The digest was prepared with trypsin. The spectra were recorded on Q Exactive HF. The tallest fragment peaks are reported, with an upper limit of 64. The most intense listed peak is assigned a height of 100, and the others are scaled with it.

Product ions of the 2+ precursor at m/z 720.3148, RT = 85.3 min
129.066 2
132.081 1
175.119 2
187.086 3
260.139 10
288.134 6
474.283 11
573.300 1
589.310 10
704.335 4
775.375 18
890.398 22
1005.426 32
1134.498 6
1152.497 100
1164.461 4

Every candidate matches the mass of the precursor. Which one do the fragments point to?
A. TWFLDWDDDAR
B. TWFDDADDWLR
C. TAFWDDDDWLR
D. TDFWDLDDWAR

B
Looking at matched b and y ions, we get 4 for A, 9 for B, 4 for C and 3 for D.

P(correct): 99%
Peaks accounted for:
175.119  y1
474.283  y3
589.310  y4
704.335  y5
775.375  y6
890.398  y7
1005.426  y8
1152.497  y9
288.134  b2
260.139  a2